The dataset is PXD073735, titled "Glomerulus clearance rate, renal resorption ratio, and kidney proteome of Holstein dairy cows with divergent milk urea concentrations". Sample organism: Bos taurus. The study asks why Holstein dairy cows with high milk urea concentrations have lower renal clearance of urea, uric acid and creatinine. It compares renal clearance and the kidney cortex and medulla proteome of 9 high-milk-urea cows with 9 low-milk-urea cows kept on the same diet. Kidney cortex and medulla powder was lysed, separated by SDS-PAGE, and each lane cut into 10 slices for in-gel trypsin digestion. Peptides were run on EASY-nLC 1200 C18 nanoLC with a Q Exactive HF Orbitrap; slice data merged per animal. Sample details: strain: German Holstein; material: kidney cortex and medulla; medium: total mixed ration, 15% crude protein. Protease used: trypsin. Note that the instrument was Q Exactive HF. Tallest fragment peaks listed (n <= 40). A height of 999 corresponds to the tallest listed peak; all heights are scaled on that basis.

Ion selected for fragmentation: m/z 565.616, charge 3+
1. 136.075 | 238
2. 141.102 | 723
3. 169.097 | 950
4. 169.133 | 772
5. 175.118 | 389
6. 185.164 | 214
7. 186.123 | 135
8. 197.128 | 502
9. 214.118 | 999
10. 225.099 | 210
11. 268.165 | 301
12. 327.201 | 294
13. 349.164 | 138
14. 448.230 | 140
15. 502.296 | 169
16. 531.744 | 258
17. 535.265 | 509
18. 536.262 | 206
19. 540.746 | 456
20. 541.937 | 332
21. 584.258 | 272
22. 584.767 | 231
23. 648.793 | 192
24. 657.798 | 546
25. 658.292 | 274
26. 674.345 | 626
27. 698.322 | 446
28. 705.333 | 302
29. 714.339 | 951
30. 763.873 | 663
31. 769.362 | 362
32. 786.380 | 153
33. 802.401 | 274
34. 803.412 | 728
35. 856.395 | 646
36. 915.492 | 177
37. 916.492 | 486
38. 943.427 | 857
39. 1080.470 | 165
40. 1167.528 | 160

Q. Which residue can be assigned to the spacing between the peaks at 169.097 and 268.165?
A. Taking the difference yields 99.068, in agreement with valine (V), residue mass 99.068.

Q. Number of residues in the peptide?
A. 15 residues.

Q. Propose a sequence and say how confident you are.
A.
  APVIFSHSSAYSVC[Propionamide]R: 99%

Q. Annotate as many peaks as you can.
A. 175.12: y1, 349.16: y2, 448.23: y3, 535.27: y4, 698.32: y5, 769.36: y6, 856.40: y7, 943.43: y8, 540.75: y9++, 1167.53: y10, 584.26: y10++, 657.80: y11++, 714.34: y12++, 763.87: y13++, 541.94: y14+++, 169.10: b2, 268.17: b3, 531.74: y9-H2O++, 648.79: y11-H2O++, 705.33: y12-H2O++, 141.10: a2, 169.13: int(PV-CO), 197.13: int(PV), 225.10: int(SH), 136.08: imm. Y
Another precursor seems to contribute: VNLQGDIVDR [z=2] - 214.12: b2, 327.20: b3, 502.30: y4, 674.35: y6, 802.40: y7, 915.49: y8